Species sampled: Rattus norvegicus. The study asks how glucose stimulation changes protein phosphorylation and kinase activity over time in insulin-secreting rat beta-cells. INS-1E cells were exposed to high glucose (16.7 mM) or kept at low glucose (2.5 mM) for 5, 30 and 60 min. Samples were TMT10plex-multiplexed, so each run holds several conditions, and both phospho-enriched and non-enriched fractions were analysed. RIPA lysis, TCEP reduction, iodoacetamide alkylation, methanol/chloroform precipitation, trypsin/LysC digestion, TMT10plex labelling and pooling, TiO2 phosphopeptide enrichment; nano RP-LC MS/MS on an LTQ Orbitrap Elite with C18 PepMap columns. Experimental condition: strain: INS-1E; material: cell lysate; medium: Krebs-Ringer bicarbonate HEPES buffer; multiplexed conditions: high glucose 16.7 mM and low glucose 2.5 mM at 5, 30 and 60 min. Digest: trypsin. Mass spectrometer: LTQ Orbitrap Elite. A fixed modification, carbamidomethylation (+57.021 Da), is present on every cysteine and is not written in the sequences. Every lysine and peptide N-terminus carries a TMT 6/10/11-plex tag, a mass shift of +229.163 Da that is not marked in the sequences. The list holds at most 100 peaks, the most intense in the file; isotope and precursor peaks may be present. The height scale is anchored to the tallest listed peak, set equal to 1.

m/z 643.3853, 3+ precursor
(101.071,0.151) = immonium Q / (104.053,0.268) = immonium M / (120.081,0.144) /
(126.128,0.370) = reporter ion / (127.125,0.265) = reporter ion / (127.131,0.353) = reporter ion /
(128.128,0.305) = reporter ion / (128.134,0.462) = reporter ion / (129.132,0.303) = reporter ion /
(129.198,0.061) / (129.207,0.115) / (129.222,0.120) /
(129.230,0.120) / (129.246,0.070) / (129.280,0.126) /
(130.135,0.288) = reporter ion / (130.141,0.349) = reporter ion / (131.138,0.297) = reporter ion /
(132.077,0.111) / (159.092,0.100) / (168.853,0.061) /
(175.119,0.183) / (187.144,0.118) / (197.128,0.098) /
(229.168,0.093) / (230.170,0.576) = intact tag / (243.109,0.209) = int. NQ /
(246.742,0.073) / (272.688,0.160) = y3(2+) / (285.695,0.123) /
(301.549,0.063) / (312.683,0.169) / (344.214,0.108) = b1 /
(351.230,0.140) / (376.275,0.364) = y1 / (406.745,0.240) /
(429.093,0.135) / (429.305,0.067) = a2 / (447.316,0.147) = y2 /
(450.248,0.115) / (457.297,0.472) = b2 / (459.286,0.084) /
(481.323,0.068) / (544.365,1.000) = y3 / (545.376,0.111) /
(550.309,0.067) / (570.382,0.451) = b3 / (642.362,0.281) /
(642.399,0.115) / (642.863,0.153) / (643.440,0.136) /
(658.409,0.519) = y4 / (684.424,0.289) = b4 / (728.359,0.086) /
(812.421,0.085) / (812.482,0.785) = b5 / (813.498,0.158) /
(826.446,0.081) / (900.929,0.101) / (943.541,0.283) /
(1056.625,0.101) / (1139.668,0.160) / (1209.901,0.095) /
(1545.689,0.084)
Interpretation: NLINQMLTINPAK (almost certain)
Formula: C80[13C]8H152N20[15N]2O23S
Cleavages seen: 9 of 12
Residues the ladder does not order: M6-I9